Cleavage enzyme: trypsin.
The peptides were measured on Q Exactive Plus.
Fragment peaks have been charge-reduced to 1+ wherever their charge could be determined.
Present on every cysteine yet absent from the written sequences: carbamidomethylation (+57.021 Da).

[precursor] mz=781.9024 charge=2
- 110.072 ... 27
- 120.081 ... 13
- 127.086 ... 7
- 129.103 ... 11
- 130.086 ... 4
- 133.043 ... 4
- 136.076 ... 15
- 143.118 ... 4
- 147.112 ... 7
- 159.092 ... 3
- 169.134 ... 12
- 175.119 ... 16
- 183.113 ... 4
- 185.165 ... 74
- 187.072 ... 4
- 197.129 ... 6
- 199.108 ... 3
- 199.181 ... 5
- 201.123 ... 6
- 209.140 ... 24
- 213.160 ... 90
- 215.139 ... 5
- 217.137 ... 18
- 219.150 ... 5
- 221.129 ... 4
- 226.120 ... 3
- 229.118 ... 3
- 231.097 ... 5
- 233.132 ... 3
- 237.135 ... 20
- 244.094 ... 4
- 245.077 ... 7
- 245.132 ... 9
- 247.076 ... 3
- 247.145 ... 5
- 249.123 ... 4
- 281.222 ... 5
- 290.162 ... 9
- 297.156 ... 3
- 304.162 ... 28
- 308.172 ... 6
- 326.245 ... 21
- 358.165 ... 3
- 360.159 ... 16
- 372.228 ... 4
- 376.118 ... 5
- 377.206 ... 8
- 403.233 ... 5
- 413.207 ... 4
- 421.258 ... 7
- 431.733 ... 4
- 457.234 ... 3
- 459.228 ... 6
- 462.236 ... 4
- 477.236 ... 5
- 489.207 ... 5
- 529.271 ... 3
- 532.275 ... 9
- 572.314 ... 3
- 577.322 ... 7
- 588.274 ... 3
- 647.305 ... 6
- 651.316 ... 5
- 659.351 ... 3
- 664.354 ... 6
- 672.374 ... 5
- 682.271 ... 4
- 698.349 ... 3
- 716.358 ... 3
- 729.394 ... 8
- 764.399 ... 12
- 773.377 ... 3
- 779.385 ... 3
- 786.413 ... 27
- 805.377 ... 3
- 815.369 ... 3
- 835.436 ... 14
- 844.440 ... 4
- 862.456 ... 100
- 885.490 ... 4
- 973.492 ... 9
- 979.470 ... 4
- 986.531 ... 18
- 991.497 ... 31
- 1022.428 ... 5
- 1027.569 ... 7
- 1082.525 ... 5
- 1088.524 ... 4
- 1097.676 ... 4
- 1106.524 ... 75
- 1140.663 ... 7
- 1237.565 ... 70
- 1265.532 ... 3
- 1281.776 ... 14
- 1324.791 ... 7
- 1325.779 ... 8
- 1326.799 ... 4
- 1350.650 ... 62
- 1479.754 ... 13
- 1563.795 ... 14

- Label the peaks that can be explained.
  y1 147.11; y3 377.21; y5 577.32; y6 664.35; y8 862.46; y8++ 431.73; y9 991.50; y10 1106.52; y11 1237.57; y12 1350.65; b2 213.16; b3 326.25; b5 572.31; y1-H2O 129.10; y1-NH3 130.09; y8-H2O 844.44; y9-H2O 973.49; y10-H2O 1088.52; y13-H2O++ 716.36; a2 185.17; internal-SL-H2O 183.11; internal-LT-H2O 197.13; internal-PT 199.11; internal-SL 201.12; internal-LT 215.14; internal-IM-CO 217.14; internal-TE 231.10; internal-DE 245.08; internal-IM 245.13; internal-MD 247.08; internal-IMD 360.16; internal-MDE 376.12; internal-VIMD 459.23

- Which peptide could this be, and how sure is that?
  IVIMDEPTSSLTEK (99%)

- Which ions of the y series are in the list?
  y1, y3, y5, y6, y8, y9, y10, y11 and y12.

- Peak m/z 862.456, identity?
  The peak at m/z 862.456 is the ion y8, which here means the last 8 residues (PTSSLTEK), charge 1+.

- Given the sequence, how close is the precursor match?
  From the calculated m/z, 781.9027, an error of -0.4 ppm follows.

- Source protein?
  Ribose/galactose/methyl galactoside import ATP-binding protein (mglA, A0A427KSR3), residues 170 to 183; it is shared, with other genes numbering 5.